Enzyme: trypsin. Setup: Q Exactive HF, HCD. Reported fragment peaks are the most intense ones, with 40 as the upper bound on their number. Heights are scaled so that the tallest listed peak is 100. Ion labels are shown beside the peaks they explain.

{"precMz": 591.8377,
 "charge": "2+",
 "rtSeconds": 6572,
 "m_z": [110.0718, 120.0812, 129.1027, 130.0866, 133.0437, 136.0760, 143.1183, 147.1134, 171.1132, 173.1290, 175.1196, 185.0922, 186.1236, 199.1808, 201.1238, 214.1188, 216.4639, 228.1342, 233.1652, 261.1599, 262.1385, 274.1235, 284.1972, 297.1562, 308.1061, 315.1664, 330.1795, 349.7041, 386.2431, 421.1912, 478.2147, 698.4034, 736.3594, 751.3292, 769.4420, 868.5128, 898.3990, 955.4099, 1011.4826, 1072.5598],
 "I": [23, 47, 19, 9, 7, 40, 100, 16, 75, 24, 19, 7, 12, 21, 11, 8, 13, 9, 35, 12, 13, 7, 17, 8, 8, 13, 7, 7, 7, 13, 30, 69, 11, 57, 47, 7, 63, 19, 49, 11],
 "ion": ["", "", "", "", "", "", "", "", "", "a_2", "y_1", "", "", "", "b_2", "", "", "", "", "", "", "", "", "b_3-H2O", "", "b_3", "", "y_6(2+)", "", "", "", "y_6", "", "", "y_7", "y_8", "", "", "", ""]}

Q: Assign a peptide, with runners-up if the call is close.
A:
#1 LSNVAPPCILR, probability 99%

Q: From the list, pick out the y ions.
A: y1, y6, y7 and y8.

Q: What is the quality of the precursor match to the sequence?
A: We calculate m/z 591.8368, so the error is +1.5 ppm.